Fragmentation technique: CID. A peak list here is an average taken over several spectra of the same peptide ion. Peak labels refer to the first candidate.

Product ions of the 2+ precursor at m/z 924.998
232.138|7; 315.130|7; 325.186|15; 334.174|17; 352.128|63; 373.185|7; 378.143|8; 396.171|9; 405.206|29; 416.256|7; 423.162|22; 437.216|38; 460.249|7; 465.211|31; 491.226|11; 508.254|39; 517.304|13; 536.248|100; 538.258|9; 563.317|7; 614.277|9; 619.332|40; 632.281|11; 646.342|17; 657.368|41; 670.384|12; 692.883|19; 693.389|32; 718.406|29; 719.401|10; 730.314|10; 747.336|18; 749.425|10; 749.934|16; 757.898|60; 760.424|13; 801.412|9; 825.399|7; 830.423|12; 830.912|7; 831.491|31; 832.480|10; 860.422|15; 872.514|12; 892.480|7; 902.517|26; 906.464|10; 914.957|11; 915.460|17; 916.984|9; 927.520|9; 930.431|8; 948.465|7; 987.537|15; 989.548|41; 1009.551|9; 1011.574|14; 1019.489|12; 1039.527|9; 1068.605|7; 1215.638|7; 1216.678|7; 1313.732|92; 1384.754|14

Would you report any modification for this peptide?
No reportable modification.

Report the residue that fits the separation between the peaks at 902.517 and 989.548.
The residue matching the gap of 87.031 is serine (S), residue mass 87.032.

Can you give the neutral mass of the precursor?
Computed: 1847.981 Da. Method: (m/z − 1.00728) × 2.

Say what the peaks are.
  325.186 PNL internal
  334.174 GYI internal
  352.128 b3
  405.206 GYIA internal
  437.216 a4
  465.211 b4
  508.254 a5
  536.248 b5
  619.332 y7
  657.368 y14^2+
  692.883 y15^2+
  718.406 y8
  719.401 y8 iso1
  730.314 b7-NH3
  747.336 b7
  749.425 y16^2+
  749.934 y16^2+ iso1
  831.491 y9
  832.480 y9 iso1
  860.422 b8
  902.517 y10
  930.431 b9-NH3
  989.548 y11
  1216.678 y13
  1313.732 y14
  1384.754 y15

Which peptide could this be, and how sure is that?
#1 MGYIAPNLSAIVGSAVASK [99%]

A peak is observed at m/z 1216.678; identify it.
The identity of the m/z 1216.678 peak is y13: the last 13 residues (NLSAIVGSAVASK), charge 1+.

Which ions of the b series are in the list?
b3, b4, b5, b7 and b8.